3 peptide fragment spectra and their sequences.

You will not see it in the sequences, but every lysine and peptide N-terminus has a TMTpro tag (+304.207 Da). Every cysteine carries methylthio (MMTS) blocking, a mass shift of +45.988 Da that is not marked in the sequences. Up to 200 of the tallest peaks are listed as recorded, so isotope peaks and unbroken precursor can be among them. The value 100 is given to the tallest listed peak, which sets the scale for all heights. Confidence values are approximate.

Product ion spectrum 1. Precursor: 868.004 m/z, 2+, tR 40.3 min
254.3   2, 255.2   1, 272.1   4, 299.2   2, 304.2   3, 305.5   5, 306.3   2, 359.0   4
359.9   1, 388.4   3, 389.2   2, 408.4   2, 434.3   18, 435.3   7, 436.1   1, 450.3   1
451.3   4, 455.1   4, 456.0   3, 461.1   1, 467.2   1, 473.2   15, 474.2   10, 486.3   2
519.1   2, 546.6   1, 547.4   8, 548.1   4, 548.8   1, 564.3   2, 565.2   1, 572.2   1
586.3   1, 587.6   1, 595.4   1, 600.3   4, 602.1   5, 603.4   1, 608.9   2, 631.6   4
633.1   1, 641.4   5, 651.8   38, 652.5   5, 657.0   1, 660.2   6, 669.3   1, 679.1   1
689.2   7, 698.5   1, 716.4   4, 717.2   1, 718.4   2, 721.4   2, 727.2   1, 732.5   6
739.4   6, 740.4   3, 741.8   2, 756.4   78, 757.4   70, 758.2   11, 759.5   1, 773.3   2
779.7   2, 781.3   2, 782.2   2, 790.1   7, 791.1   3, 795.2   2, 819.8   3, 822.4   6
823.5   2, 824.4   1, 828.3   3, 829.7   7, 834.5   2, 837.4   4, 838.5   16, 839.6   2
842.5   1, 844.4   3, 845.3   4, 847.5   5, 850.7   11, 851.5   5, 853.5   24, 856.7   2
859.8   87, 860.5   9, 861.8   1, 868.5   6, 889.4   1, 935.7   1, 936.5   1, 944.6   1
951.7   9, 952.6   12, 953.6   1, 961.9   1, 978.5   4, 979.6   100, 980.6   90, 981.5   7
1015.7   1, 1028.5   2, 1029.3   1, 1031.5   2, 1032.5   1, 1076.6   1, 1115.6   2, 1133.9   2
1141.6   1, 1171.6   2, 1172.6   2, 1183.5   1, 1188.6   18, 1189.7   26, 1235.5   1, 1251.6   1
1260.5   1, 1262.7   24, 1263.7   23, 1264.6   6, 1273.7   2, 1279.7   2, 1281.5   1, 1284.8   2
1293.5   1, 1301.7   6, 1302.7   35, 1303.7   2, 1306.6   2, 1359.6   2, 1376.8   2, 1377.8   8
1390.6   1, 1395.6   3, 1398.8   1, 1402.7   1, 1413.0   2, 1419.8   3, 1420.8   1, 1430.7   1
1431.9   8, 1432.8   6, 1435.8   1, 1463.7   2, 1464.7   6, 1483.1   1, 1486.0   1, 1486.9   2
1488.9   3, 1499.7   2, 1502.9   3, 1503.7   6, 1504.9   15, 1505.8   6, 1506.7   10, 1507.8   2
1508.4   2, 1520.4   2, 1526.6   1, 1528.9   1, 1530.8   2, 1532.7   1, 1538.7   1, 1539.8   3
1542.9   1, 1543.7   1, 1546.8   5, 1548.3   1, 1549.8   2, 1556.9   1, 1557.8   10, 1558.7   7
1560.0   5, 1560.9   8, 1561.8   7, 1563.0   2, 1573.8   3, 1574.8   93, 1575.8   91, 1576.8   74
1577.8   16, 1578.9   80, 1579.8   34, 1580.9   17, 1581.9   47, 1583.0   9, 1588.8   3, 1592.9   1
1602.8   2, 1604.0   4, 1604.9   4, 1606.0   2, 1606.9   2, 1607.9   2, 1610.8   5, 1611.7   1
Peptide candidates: {"ELKPGENSPR": "99%"}
Marked peaks: y2 = 272.1 | y4 = 473.2 | y7 = 756.4 | y8 = 1188.6 | y9 = 1301.7 | y9^2 = 651.8 | b1 = 434.3 | b2 = 547.4 | b3 = 979.6 | b6 = 1262.7 | b9 = 1560.9 | y6-18 = 641.4 | y7-17 = 739.4 | y8-17 = 1171.6 | y9-17 = 1284.8 | b5-18 = 1115.6 | a3 = 951.7 | b1 13C = 435.3 | y7-17 13C = 740.4 | y8-17 13C = 1172.6 | b6 13C = 1263.7 | b9 13C = 1561.8

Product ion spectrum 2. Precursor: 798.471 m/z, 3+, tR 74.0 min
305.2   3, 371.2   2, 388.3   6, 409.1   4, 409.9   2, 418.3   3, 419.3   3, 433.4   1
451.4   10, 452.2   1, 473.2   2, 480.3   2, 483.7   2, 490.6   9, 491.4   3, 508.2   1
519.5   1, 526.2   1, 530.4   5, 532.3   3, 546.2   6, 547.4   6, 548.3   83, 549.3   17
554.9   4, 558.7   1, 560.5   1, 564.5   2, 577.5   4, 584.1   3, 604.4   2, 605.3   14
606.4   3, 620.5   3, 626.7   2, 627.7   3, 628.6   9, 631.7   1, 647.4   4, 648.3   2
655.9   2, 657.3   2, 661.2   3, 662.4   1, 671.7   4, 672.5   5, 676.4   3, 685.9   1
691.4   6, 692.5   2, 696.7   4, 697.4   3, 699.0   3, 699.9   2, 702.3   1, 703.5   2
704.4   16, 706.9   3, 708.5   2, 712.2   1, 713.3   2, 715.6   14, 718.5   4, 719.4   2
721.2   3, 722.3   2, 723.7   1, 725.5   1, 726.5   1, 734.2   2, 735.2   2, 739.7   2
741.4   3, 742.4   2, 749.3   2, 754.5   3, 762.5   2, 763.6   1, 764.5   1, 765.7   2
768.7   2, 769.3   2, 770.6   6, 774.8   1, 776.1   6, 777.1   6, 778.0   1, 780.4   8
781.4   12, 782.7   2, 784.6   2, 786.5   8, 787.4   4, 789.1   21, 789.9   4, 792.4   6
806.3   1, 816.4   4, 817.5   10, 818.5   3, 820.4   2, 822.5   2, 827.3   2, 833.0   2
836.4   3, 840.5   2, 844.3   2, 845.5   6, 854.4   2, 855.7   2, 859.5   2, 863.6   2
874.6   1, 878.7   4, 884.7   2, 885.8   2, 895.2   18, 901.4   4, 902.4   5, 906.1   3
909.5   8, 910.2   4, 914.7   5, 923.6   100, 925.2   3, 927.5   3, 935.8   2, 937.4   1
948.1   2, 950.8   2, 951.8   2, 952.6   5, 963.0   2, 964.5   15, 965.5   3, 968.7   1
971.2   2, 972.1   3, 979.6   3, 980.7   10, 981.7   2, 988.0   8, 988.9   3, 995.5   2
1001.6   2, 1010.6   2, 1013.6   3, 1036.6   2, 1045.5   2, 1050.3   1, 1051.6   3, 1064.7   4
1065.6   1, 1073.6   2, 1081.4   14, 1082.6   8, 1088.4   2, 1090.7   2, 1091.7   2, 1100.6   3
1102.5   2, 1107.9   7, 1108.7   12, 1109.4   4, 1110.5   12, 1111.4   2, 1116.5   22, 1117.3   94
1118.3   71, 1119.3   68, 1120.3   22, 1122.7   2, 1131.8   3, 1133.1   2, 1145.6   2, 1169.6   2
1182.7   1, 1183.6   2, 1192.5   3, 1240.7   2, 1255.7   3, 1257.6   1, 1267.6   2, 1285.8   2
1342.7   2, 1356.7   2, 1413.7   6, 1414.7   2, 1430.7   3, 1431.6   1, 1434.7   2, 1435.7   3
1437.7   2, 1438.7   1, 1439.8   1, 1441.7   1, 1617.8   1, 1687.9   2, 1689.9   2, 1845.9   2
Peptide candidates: {"NADVLFSSFQKPK": "99%"}
Marked peaks: y1 = 451.4 | y2 = 548.3 | y3 = 980.7 | y4 = 1108.7 | y5 = 1255.7 | y5^2 = 628.6 | y7^2 = 715.6 | y8^2 = 789.1 | y9^2 = 845.5 | y10^2 = 895.2 | y11^2 = 952.6 | y12^2 = 988.0 | b1 = 419.3 | b3 = 605.3 | b4 = 704.4 | b5 = 817.5 | b6 = 964.5 | b7 = 1051.6 | b10 = 1413.7 | b11^2 = 923.6 | b12^2 = 972.1 | y2-18 = 530.4 | y8-17^2 or y8-18^2 = 780.4 | y1 13C = 452.2 | y2 13C = 549.3 | b3 13C = 606.4 | b5 13C = 818.5 | b6 13C = 965.5 | y3 13C = 981.7 | b10 13C = 1414.7

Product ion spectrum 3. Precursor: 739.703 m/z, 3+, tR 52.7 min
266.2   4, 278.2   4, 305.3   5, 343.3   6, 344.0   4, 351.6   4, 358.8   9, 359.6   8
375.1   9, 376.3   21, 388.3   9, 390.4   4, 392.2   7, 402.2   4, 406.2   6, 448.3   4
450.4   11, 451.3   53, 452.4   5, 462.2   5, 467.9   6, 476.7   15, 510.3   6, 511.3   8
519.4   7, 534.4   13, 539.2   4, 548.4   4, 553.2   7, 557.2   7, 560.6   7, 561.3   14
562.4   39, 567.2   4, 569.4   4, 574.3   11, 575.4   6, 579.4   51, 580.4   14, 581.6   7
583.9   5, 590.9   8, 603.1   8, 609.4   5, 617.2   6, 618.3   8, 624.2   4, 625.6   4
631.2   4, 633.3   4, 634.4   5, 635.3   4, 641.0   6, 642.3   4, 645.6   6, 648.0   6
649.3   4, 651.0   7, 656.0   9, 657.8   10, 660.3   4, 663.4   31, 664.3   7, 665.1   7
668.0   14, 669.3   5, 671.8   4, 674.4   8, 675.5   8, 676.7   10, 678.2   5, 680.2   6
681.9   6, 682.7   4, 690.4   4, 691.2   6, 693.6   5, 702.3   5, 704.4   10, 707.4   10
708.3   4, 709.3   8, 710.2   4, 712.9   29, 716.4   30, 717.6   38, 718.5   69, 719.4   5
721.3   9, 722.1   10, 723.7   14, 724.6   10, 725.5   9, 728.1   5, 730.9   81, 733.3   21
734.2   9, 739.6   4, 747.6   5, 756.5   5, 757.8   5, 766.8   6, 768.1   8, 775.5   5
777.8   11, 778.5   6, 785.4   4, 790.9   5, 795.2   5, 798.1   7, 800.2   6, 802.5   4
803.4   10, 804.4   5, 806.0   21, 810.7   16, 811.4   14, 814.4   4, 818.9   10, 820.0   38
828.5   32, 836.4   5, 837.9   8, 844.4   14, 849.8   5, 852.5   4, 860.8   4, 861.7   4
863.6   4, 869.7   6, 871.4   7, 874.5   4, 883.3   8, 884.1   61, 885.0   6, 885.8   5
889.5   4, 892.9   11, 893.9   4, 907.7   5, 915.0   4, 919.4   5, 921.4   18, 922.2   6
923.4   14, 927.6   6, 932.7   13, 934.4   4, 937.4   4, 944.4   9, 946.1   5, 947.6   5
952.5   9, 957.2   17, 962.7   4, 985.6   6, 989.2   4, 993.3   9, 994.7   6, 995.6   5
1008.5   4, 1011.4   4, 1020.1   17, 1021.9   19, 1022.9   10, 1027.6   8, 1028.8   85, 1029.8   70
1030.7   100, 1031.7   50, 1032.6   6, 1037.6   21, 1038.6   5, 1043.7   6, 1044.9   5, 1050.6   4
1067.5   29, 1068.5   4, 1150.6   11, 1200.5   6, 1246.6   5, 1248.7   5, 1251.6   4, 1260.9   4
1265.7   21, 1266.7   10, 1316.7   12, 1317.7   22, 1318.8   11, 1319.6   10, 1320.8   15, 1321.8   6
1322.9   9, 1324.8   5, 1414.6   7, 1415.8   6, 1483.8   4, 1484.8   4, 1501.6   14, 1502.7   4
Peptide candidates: {"AGETPYNIDCSHQK": "99%"}
Marked peaks: y1 = 451.3 | y2 = 579.4 | y3 = 716.4 | y3^2 = 358.8 | y4 = 803.4 | y5 = 952.5 | y6 = 1067.5 | y7^2 = 590.9 | y10^2 = 777.8 | y11^2 = 828.5 | y12^2 = 892.9 | y13^2 = 921.4 | b1 = 376.3 | b3 = 562.4 | b4 = 663.4 | b6 = 923.4 | b7 = 1037.6 | b8 = 1150.6 | b9 = 1265.7 | b10 = 1414.6 | b11 = 1501.6 | b12^2 = 820.0 | b13^2 = 884.1 | a3 or y6^2 = 534.4 | y1 13C = 452.4 | y2 13C = 580.4 | b4 13C = 664.3 | y4 13C = 804.4 | b7 13C = 1038.6 | y6 13C = 1068.5 | b9 13C = 1266.7 | b11 13C = 1502.7

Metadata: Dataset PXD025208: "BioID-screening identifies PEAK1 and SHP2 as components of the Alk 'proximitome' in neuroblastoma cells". This one is from Homo sapiens. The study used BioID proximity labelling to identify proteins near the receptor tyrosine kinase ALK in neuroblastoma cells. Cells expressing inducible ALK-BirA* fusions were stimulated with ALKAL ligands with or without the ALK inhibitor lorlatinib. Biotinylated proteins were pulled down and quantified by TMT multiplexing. The digesting enzyme was trypsin. Data were collected with CID fragmentation on Orbitrap Fusion Lumos. Low-resolution MS/MS; allow 0.5 m/z on fragment masses.